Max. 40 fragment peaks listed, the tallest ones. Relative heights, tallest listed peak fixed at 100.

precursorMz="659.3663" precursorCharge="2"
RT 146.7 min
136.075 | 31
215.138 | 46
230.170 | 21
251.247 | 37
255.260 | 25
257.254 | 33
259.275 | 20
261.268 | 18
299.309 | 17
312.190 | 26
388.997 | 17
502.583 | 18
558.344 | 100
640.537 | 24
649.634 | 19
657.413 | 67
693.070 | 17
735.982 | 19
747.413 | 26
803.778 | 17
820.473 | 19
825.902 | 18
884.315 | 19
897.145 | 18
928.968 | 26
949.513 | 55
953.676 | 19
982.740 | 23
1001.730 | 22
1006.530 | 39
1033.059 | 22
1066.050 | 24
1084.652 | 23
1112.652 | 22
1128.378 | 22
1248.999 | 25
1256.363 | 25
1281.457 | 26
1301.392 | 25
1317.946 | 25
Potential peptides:
  (tmt)-SIQVYEGPPV (prob. 0.99)
Modifications: a TMT 6/10/11-plex tag on the N-terminus | Calculated monoisotopic mass: 1316.7179 Da | Bonds covered: 6 of 9 | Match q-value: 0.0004 | Observed mass: 1316.718 Da | Stretches of unproven order: S1-Q3, P9-V10
Fragment assignments:
| m/z | ion |
|---|---|
| 136.08 | imm. Y |
| 215.14 | y2 |
| 230.17 | tag ion |
| 312.19 | y3 |
| 558.34 | b3 |
| 657.41 | b4 |
| 820.47 | b5 |
| 949.51 | b6 |
| 1006.53 | b7 |

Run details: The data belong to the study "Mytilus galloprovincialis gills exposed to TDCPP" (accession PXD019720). The sample was sourced from Mytilus galloprovincialis. Sample conditions: run type: fraction series; material: gills; mixed conditions: control, solvent control (acetone) and TDCPP 10 µg/L at 7 and 28 days; extract: high pH reversed-phase peptide fraction; fraction: fraction 3. The digest was prepared with trypsin. Instrument | LTQ Orbitrap Elite.